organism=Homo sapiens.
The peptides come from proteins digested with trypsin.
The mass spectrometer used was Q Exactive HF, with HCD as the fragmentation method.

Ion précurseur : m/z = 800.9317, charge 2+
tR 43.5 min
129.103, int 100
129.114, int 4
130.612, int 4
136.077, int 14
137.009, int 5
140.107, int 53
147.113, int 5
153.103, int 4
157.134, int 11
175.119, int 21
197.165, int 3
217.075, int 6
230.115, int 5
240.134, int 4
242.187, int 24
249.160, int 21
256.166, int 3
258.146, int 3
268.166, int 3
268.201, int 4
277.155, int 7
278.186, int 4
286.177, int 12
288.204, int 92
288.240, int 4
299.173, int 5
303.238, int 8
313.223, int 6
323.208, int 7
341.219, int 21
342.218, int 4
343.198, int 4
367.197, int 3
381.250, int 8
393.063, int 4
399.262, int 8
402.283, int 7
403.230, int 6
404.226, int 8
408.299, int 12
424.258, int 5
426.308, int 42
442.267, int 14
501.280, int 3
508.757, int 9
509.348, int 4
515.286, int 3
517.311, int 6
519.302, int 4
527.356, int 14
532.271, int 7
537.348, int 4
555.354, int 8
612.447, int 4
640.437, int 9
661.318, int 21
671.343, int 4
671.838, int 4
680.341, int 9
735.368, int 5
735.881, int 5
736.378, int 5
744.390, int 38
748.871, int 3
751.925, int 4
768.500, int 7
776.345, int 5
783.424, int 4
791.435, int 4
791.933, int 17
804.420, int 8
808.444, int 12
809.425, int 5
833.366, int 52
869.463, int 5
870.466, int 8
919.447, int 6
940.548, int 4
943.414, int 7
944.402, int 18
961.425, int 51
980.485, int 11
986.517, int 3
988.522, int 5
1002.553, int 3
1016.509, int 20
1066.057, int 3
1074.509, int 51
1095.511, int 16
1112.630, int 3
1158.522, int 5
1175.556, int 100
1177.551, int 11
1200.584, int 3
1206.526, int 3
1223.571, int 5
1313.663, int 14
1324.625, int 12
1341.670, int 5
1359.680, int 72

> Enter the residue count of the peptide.
Residue count: 13.

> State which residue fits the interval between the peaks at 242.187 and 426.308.
Gap: 184.121 | Match: lysine (K) with propionylation | Residue mass: 184.121

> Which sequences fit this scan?
IKK(prop)TIQGDEEDLR
Probability correct: 0.90
Also possible: n/a

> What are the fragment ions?
imm. R	129.11
y(1)	175.12
b(2)	242.19
internal-K(prop)T-H2O	268.17
internal-K(prop)T	286.18
y(2)	288.20
internal-IQG	299.17
internal-KK(prop)	313.22
internal-TIQ	343.20
internal-K(prop)TI-H2O	381.25
internal-K(prop)TI	399.26
y(3)	403.23
b(3)-H2O	408.30
b(3)	426.31
b(4)-H2O	509.35
b(4)	527.36
y(4)	532.27
a(5)	612.45
b(5)	640.44
y(5)	661.32
y(11)-H2O^2+	671.34
y(11)^2+	680.34
y(12)-NH3^2+	735.88
y(12)-NH3^2+ isotope	736.38
y(12)^2+	744.39
b(6)	768.50
y(6)	776.35
prec-H2O^2+	791.93
y(7)	833.37
b(8)	940.55
y(8)-H2O	943.41
y(8)-NH3	944.40
y(8)	961.43
y(9)	1074.51
y(10)-NH3	1158.52
y(10)	1175.56
b(11)	1313.66
y(11)-H2O	1341.67
y(11)	1359.68

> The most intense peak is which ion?
mz=1175.556; ion=y(10); description=the last 10 residues (TIQGDEEDLR), charge 1+

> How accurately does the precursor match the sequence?
The error is +1.3 ppm relative to the theoretical m/z of 800.9307.

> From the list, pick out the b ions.
b2, b3, b4, b5, b6, b8 and b11.